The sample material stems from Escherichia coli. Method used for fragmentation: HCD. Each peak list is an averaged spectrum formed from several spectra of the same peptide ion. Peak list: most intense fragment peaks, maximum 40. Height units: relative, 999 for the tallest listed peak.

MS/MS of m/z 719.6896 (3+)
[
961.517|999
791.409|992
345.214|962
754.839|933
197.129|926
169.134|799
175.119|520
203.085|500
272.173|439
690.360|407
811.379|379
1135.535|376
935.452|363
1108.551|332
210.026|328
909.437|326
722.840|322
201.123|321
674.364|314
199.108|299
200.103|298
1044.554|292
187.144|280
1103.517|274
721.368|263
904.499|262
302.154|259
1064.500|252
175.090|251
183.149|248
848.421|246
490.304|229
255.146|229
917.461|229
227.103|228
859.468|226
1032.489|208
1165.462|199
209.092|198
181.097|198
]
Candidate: EPIPVIPTC(cam)HYM(ox)MGGIPTK [about even, 50%]; alternatively EPIPVIPTC(cam)HYMM(ox)GGIPTK [about even, 40%]
The fragments leave the site open.
Source protein: Succinate dehydrogenase flavoprotein subunit (sdhA, P0AC41)
Residues: 345-363
Species: Escherichia coli
Peak annotations, taking the likeliest candidate: y3 +PTK = 345.214; y13^2 = 754.839; y14^2 +I = 811.379; y16^2 +PV = 909.437; b2 +EP = 227.103; y13-CH4SO^2 = 722.840; b2-H2O = 209.092; a2 = 199.108